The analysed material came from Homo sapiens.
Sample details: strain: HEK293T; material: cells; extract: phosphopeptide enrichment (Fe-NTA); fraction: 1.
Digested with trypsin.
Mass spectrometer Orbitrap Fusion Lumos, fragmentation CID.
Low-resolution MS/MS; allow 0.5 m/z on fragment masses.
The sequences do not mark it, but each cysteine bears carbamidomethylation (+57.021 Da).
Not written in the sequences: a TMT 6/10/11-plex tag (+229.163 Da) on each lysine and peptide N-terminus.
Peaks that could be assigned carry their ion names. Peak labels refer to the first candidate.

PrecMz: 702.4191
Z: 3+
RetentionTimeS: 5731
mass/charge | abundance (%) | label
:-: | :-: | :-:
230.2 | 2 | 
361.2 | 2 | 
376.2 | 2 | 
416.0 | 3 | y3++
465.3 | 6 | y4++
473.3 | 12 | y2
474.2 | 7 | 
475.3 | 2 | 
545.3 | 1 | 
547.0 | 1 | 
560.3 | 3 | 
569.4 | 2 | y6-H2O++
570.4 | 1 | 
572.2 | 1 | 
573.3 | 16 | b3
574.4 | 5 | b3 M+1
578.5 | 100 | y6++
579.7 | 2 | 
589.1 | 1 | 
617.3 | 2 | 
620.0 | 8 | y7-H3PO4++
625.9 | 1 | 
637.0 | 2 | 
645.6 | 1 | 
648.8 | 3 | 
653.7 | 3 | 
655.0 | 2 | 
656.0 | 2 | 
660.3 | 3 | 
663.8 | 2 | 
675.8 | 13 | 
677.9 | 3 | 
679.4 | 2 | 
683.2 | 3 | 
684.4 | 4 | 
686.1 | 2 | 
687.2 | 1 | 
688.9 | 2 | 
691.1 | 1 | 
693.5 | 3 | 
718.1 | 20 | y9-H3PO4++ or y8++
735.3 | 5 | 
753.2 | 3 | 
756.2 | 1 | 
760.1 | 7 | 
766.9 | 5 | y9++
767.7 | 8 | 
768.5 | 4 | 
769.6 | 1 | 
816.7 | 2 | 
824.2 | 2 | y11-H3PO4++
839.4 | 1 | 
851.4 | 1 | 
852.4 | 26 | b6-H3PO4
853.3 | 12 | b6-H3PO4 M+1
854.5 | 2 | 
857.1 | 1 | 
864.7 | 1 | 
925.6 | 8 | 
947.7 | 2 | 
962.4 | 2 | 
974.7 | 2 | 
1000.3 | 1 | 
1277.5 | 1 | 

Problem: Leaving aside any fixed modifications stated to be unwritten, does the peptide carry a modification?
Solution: Yes - phosphorylation on T6.

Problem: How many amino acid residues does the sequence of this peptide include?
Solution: Residue count: 12.

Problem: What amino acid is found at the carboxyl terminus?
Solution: Lysine, i.e. K.

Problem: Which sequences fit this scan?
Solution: MLVPVT(ph)PEVKPK
How sure: very strong, 99%

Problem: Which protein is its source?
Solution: High mobility group nucleosome-binding domain-containing protein 5 (HMGN5, P82970), residues 26 to 37.

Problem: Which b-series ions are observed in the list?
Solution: b3.